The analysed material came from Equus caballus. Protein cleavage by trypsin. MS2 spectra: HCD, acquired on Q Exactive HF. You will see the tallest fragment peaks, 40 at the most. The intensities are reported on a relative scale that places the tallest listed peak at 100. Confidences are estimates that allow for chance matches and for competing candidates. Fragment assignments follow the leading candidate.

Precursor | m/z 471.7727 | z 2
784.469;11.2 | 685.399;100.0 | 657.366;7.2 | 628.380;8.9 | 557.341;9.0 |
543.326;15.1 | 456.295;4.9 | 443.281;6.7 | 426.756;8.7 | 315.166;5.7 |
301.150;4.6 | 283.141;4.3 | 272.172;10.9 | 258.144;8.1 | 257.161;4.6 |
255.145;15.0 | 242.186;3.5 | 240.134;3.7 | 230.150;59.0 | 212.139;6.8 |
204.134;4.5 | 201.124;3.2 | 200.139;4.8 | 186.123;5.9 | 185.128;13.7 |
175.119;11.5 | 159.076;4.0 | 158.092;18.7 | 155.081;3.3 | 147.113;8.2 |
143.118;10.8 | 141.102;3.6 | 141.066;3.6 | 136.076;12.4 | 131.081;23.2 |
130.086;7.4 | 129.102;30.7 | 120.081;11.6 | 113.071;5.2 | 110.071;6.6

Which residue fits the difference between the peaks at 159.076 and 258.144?
The spacing of 99.068 matches valine (V), whose residue mass is 99.068.

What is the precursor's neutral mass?
The neutral mass is 941.531 Da, from (m/z − 1.00728) × 2.

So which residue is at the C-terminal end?
Residue: arginine (R).

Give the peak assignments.
m/z 175.119: y1+ +R
m/z 272.172: y2+ +P
m/z 456.295: y4+ +AL
m/z 557.341: y5+ +T
m/z 628.380: y6+ +A
m/z 685.399: y7+ +G
m/z 784.469: y8+ +V
m/z 159.076: b1+ +[Carbamidomethyl]-T
m/z 258.144: b2+ +V
m/z 315.166: b3+ +G
m/z 158.092: y1-NH3+
m/z 255.145: y2-NH3+
m/z 240.134: b2-H2O+
m/z 131.081: a1+
m/z 230.150: a2+
m/z 185.128: int AL
m/z 301.150: int GATA

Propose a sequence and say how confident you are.
[Carbamidomethyl]-TVGATALPR (confidence 0.85)

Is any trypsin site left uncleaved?
Zero missed sites.

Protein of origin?
T-complex protein 1 subunit theta (CCT8, A0A9L0T8Z9), residues 327 to 335 (shared; other genes: 1).